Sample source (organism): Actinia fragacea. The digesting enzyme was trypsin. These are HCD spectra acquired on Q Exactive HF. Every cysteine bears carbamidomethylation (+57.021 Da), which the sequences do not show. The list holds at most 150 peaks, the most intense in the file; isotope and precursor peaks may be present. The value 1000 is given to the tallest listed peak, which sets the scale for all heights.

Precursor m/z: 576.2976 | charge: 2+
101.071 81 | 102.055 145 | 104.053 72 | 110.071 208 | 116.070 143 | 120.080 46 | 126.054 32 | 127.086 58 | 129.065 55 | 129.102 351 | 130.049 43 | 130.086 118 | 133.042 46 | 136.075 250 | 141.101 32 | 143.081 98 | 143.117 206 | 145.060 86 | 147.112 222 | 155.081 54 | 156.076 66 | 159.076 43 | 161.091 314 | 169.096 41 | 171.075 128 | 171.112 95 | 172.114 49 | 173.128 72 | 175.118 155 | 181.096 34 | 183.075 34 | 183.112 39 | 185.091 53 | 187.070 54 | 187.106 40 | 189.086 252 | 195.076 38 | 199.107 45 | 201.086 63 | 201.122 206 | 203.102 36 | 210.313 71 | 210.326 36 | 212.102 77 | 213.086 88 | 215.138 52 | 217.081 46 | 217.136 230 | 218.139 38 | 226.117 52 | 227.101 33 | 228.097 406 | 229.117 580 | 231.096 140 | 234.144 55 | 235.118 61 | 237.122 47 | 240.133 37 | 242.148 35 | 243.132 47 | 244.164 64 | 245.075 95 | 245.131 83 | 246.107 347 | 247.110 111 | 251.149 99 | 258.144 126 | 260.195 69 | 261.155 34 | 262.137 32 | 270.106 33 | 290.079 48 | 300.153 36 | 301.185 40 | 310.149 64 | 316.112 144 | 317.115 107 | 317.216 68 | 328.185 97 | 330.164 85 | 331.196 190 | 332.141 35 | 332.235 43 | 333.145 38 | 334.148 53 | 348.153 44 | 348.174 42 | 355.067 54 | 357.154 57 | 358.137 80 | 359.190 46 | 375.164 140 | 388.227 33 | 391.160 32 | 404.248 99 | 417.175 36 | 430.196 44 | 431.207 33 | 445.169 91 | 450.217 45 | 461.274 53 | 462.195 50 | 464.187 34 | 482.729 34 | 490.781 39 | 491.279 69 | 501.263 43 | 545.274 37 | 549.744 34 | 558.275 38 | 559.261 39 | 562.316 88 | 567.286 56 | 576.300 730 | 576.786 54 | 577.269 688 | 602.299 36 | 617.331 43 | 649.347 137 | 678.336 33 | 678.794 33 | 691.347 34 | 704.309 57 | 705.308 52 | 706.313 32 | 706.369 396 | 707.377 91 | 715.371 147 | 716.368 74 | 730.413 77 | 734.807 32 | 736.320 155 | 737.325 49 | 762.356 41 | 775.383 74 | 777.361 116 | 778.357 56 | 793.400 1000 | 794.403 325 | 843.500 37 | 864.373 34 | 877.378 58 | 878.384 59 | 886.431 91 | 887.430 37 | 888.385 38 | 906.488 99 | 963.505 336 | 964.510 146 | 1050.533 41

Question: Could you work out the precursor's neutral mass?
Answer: Using (m/z − 1.00728) × 2, the mass is 1150.581 Da.

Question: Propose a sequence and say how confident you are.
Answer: TSGLSGSASSGLK [0.99]

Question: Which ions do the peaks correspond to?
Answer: 129.102 is y1-H2O; 130.086 is y1-NH3; 147.112 is y1; 161.091 is a2; 171.075 is b2-H2O; 189.086 is b2; 228.097 is b3-H2O; 240.133 is internal SGL-H2O; 246.107 is b3; 247.110 is b3 isotope; 258.144 is internal SGL; 260.195 is y2; 317.216 is y3; 331.196 is a4; 359.190 is b4; 404.248 is y4; 491.279 is y5; 562.316 is y6; 567.286 is precursor-H2O^2; 649.347 is y7; 706.369 is y8; 707.377 is y8 isotope; 775.383 is y9-H2O; 793.400 is y9; 794.403 is y9 isotope; 906.488 is y10; 963.505 is y11; 964.510 is y11 isotope; 1050.533 is y12

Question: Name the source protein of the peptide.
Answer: Nucleolar protein 4-like isoform X1 (LOC116288926, A0A6P8HGE1, Actinia tenebrosa), residues 481 to 493.

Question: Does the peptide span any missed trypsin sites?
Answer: It has none.